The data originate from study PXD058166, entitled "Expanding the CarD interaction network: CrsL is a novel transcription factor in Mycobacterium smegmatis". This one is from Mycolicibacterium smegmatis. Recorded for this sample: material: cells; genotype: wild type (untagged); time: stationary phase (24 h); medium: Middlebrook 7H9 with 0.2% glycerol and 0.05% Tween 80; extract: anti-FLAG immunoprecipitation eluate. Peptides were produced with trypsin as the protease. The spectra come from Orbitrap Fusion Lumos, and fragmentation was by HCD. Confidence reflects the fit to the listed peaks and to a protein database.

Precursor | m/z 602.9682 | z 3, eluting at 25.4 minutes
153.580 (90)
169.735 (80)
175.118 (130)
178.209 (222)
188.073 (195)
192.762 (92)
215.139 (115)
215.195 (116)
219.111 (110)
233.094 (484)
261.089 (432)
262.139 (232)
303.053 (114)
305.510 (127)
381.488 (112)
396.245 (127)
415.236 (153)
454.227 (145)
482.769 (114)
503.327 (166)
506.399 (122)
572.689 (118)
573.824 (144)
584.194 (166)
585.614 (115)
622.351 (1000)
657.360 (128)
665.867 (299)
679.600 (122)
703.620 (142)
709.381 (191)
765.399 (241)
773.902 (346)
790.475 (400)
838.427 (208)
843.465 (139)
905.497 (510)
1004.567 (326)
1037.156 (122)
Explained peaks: 175.118 -> y1+ +R, 503.327 -> y4+ +TVK, 790.475 -> y7+ +SSL, 905.497 -> y8+ +D, 1004.567 -> y9+ +V, 573.824 -> y11++ +AA, 622.351 -> y12++ +P, 665.867 -> y13++ +S, 709.381 -> y14++ +S, 773.902 -> y15++ +E, 838.427 -> y16++ +E, 261.089 -> b2+ +ME, 233.094 -> a2+, 215.139 -> internal LT, 454.227 -> internal PAAVD
Potential peptides: {"MEESSPAAVDSSLTVKR": "almost certain"}
Molecular formula: C74H127N21O29S; Matched intensity: 60%; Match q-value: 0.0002; Neutral mass: 1805.883 Da